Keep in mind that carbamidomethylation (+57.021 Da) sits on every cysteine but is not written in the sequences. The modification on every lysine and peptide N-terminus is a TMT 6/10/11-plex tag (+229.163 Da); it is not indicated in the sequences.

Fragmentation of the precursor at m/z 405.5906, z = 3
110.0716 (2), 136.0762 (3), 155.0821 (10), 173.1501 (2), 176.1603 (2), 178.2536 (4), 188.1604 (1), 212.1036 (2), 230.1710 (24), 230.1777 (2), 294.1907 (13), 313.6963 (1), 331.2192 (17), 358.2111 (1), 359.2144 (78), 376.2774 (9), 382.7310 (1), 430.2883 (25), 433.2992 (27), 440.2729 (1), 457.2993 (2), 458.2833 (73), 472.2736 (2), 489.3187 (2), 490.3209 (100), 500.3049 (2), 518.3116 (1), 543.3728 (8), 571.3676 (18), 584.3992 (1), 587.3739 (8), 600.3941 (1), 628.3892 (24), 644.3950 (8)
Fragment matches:
- 155.0821: int(GP)
- 212.1036: int(GPG)
- 230.1710: cleaved tag
- 294.1907: y4++
- 331.2192: a1
- 359.2144: b1
- 376.2774: y1
- 430.2883: a2
- 433.2992: y2
- 440.2729: b2-H2O
- 458.2833: b2
- 490.3209: y3
- 543.3728: a3
- 571.3676: b3
- 587.3739: y4
- 600.3941: a4
- 628.3892: b4
- 644.3950: y5
Rank 1: EVIGPGGK (99%)
Chemical formula: C49[13C]8H97N11[15N]2O15 | Calculated mass: 1213.7436 Da | Precursor mass error: +5.2 ppm | Bonds covered: 7 of 7 | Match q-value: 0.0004 | Stretches of unproven order: none

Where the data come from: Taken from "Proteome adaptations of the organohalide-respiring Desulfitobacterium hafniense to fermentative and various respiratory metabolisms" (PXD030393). Organism(s): Desulfitobacterium hafniense DCB-2. Sample details: strain: DCB-2; material: cells; extract: OFF-Gel peptide fraction; fraction: 04. Proteolytic enzyme: trypsin. Fragment spectra were generated by HCD and measured on Orbitrap Fusion Lumos.